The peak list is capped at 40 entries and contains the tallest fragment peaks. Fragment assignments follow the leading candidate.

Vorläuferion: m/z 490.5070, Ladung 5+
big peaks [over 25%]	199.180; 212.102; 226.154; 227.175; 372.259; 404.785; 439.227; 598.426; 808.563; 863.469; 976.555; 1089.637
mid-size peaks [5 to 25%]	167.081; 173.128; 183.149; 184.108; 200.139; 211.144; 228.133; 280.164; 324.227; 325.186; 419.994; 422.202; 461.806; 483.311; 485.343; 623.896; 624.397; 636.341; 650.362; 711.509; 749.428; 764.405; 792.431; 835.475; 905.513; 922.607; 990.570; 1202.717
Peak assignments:
199.180  a2
372.259  y3
808.563  y7
227.175  b2
212.102  PN internal
598.426  y5
226.154  PK internal
1089.637  b12
404.785  y7^2
439.227  PNIN internal
183.149  LP-28 internal
325.186  LPN internal
485.343  y4
922.607  y8
228.133  NI internal
990.570  b11
200.139  NI-28 internal
324.227  PIL internal
624.397  y11^2+i
623.896  y11^2
211.144  LP internal
1202.717  b13
461.806  y8^2
711.509  y6
184.108  PN-28 internal
Peptide call: LLAGVTIAHGGVLPNINPILLPKK
Chance of being right: 0.90
Alternative assignments: none close
Mods: none; Calculated monoisotopic mass: 2447.4992 Da; Error: -0.2 ppm; Matched intensity: 74%; Bond coverage: 10 of 23; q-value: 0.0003; Precursor neutral mass: 2447.499 Da; Stretches of unproven order: A3-G11, P14-I16, P22-K24

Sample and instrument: In terms of species, the sample is from Nicotiana benthamiana. Recorded for this sample: material: leaf; treatment: vehicle (DMSO). Digestion protease: trypsin. Instrument: Q Exactive (fragmentation by HCD).